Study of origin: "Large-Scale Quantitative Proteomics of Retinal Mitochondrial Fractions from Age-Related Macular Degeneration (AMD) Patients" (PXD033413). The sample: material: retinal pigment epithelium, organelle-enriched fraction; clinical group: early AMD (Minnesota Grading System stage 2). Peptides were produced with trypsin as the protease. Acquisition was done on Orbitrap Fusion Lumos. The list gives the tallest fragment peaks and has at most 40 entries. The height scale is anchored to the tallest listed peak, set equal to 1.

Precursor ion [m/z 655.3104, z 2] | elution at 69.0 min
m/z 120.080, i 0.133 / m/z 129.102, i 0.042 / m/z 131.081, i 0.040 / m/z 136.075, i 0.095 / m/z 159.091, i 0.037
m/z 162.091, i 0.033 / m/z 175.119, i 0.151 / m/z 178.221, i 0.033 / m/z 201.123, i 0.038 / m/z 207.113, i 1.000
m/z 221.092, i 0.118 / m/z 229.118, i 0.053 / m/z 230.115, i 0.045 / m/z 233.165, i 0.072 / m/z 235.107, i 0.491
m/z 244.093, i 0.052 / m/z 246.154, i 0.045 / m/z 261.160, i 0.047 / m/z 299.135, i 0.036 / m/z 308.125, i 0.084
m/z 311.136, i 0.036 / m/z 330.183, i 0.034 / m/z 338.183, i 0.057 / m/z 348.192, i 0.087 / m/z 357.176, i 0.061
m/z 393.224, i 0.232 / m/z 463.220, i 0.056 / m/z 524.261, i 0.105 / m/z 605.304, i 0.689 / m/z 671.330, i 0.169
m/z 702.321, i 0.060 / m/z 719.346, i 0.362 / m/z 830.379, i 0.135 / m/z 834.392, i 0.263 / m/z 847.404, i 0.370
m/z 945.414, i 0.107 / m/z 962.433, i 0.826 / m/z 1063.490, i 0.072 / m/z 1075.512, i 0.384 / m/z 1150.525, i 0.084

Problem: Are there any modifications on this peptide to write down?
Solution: None to report.

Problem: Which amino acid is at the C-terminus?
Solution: Arginine (R)

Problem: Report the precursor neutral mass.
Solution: The expression (m/z − 1.00728) × 2 evaluates to 1308.606 Da.

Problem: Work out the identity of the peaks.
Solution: 175.12 y1 +R, 246.15 y2 +A, 393.22 y3 +F, 605.30 y5 +PD, 719.35 y6 +N, 847.40 y7 +Q, 962.43 y8 +D, 1075.51 y9 +L, 235.11 b2 +SF, 348.19 b3 +L, 463.22 b4 +D, 702.32 y6-NH3, 830.38 y7-NH3, 330.18 b3-H2O, 207.11 a2, 201.12 int LD-CO, 229.12 int LD, 233.17 int FL-CO, 244.09 int DQ, 261.16 int FL, 357.18 int LDQ, 120.08 imm(F)

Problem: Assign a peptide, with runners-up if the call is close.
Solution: SFLDQNPDFAR - 99%
Likely interfering peptide: ASSTQYFWYR (2+), giving 338.18 y2, 524.26 y3, 671.33 y4, 834.39 y5, 1150.53 y8